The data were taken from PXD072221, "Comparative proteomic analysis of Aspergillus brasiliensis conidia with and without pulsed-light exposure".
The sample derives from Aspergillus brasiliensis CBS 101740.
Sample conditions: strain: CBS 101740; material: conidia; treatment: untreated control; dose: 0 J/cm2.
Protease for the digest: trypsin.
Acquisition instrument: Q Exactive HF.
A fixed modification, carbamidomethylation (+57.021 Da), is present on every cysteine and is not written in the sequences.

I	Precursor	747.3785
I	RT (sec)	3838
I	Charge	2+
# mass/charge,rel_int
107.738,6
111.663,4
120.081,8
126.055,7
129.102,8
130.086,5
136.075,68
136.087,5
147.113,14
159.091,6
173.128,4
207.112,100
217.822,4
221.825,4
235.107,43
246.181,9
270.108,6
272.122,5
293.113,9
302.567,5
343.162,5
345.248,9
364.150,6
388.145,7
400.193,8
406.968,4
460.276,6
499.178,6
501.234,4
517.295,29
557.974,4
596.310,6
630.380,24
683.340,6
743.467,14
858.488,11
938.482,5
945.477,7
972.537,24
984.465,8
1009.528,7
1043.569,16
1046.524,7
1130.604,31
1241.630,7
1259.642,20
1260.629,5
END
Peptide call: AYESANDLLGDVVK [99%]
Theoretical neutral mass: 1492.7409 Da
Error: +1.0 ppm
Share of listed intensity explained: 78%
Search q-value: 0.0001
Taxon: Aspergillus brasiliensis
What each peak is: 207.112 -> a2 | 136.075 -> Y immonium | 235.107 -> b2 | 1130.604 -> y11 | 517.295 -> y5 | 972.537 -> y9 | 630.380 -> y6 | 1259.642 -> y12 | 1043.569 -> y10 | 147.113 -> y1 | 743.467 -> y7 | 858.488 -> y8 | 345.248 -> y3 | 293.113 -> internal YE | 246.181 -> y2 | 129.102 -> y1-H2O | 388.145 -> internal SAND | 1241.630 -> y12-H2O | 460.276 -> y4 | 364.150 -> b3 | 130.086 -> y1-NH3 | 272.122 -> internal GDV | 343.162 -> internal NDL